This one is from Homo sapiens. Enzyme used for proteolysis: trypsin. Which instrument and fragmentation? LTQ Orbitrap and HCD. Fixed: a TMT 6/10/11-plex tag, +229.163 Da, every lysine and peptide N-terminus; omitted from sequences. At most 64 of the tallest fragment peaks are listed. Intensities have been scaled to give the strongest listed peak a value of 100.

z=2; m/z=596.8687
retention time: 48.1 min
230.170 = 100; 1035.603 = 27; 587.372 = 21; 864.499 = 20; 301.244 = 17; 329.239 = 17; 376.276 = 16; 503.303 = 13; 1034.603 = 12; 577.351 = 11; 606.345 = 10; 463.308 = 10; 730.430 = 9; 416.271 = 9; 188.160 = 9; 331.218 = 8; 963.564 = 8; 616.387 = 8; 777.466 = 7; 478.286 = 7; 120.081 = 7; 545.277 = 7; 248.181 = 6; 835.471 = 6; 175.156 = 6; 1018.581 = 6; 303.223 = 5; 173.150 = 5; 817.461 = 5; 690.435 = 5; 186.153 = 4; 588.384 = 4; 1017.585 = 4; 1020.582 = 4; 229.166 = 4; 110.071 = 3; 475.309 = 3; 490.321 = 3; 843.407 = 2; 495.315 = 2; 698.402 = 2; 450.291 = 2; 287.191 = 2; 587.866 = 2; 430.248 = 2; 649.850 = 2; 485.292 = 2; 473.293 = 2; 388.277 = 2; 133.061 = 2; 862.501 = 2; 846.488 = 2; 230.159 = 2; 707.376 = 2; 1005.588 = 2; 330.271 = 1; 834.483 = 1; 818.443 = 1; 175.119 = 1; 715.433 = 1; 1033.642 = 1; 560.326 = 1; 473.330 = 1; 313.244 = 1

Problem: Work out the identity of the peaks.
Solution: tag ion (230.170), a1 (301.244), b1 (329.239), y1 (376.276), a2 (388.277), b2 (416.271), y2 (463.308), a3 (475.309), b3-H2O (485.292), b3 (503.303), y3-NH3 (560.326), y3 (577.351), precursor-H2O^2+ (587.866), b4 (616.387), y4 (690.435), b5 (730.430), y5 (777.466), b6 (817.461), y6-H2O (846.488), y6 (864.499)

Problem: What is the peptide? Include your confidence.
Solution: VSSLNSK
Estimated confidence: high